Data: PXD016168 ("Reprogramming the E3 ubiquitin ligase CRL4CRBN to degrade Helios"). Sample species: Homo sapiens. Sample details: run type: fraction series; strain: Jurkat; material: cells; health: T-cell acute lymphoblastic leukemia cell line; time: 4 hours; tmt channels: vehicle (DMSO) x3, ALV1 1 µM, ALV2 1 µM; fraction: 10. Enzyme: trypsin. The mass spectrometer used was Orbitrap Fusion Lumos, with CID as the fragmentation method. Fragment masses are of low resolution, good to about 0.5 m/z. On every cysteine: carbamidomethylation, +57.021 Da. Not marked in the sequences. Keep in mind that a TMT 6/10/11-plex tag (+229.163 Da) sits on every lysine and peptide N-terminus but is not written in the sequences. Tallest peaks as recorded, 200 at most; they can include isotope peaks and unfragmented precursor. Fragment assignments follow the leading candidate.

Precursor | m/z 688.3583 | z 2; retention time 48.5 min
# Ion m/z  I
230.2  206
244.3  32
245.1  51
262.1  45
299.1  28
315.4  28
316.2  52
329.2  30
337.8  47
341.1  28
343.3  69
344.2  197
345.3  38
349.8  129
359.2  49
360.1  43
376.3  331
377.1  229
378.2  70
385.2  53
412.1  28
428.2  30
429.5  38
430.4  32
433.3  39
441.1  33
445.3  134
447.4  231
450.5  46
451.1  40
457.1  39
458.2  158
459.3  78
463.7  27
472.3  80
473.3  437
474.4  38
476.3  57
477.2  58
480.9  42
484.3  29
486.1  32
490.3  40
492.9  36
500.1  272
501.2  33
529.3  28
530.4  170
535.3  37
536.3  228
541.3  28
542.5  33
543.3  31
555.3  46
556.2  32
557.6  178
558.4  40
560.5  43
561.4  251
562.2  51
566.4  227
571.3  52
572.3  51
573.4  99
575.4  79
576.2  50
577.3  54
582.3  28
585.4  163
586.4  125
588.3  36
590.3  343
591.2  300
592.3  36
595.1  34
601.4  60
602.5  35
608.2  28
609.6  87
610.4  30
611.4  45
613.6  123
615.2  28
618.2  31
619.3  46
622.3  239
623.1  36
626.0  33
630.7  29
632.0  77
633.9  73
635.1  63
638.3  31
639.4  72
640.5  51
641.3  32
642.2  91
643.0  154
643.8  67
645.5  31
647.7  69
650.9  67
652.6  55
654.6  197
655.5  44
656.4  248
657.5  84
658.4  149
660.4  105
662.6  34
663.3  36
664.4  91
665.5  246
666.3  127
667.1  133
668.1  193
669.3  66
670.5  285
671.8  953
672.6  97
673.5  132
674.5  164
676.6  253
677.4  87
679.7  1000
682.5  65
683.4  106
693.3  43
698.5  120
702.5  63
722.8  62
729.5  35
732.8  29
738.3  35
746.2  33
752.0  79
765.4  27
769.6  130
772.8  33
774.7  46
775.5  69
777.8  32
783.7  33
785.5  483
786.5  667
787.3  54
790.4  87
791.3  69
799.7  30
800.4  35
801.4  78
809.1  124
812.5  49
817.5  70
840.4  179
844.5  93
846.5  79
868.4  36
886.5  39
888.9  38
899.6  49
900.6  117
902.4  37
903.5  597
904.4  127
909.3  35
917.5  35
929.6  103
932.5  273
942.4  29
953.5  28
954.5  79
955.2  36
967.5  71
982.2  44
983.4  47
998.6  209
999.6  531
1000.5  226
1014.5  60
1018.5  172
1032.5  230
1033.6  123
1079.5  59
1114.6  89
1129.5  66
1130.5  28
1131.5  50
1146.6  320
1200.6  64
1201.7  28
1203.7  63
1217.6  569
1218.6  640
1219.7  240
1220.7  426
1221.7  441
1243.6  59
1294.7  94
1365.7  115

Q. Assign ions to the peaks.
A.
316.2  a1
344.2  b1
376.3  y1
445.3  a2
473.3  b2
474.4  b2 13C
530.4  b3
536.3  y2
679.7  prec-H2O++
683.4  y3
693.3  b4
840.4  b5
846.5  y4
903.5  y5
904.4  y5 13C
983.4  b6-NH3
1032.5  y6
1033.6  y6 13C

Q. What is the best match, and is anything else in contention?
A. NEGYFCK
Match confidence: 98%

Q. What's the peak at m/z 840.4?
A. The ion observed at m/z 840.4 is b5. It represents the first 5 residues (NEGYF), charge 1+.

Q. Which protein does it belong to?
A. A-kinase anchor protein 11 (AKAP11, Q9UKA4), residues 1430 to 1436.

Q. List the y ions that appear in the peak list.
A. y1, y2, y3, y4, y5 and y6.